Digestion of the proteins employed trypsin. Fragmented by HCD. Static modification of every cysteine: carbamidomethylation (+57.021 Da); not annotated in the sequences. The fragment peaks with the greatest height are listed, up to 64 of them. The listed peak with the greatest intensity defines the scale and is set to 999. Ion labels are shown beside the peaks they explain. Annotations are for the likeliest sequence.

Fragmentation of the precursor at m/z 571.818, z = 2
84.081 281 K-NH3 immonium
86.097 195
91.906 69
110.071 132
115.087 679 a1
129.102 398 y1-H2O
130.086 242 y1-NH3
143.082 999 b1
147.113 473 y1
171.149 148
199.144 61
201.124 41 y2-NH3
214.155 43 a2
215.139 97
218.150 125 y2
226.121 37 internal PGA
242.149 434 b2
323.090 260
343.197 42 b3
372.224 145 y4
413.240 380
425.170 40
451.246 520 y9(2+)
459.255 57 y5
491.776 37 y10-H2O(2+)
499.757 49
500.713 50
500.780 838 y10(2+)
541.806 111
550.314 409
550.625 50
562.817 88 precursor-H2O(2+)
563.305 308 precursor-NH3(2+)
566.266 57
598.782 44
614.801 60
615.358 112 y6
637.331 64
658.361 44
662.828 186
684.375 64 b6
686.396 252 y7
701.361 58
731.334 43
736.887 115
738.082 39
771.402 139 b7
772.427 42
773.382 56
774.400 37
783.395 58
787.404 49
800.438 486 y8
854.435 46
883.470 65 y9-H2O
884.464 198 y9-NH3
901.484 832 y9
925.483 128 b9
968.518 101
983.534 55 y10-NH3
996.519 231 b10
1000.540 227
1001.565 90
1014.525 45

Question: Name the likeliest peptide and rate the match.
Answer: (+43.01)-VVTNARSPGAK - firm, 99%

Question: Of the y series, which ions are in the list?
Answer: y1, y2, y4, y5, y6, y7, y8, y9 and y10.

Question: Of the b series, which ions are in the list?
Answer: b1, b2, b3, b6, b7, b9 and b10.

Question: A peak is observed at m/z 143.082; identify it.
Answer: The peak at m/z 143.082 is assigned to b1, which represents the first residue (V), charge 1+.

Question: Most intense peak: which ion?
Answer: m/z 143.082 corresponds to b1, i.e. the first residue (V), charge 1+.